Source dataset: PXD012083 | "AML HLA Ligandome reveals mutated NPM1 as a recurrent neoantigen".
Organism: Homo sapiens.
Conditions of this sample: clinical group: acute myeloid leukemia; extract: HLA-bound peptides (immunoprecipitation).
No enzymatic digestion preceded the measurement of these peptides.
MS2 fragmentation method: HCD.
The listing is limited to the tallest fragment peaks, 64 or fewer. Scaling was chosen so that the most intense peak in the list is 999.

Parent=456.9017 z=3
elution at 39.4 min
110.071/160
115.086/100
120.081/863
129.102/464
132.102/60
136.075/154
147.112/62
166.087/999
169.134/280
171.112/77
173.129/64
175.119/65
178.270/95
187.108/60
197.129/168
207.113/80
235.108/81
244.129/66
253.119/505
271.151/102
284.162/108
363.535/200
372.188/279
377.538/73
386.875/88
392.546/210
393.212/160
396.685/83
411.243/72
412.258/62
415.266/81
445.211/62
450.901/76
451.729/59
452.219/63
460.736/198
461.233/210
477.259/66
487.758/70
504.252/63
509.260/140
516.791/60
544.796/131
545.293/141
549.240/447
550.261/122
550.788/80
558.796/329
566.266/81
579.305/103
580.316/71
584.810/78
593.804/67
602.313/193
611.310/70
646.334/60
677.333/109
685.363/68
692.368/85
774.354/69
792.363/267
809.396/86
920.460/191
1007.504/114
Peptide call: NRYDKDKPVSF, very strong, 99%
PTMs: none
Formula: C61H93N17O19
Calculated monoisotopic mass: 1367.6834 Da
Mass error: -0.1 ppm
Matched intensity: 59%
Cleavages seen: 8 of 10
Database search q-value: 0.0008
From protein: THAP domain-containing protein 1 (THAP1, Q9NVV9)
Measured neutral mass: 1367.683 Da
Residues whose order the peaks leave open: N1-R2, Y3-D4
Labelled peaks: {"y1": 166.09, "imm. F": 120.08, "y2": 253.12, "b4": 549.24, "b9++": 558.80, "int PV-CO": 169.13, "b6": 792.36, "b7++": 460.74, "b10++": 602.31, "b7": 920.46, "int PV": 197.13, "imm. Y": 136.08, "b8++": 509.26, "b5": 677.33, "int PVS": 284.16, "b2": 271.15, "y6": 692.37, "b6++": 396.69, "y2-H2O": 235.11, "precursor-H2O+++": 450.90, "b6-H2O": 774.35, "b10-NH3++": 593.80, "int DK": 244.13, "b7-NH3++": 452.22, "int KPVS": 412.26, "int VS": 187.11, "b7-H2O++": 451.73}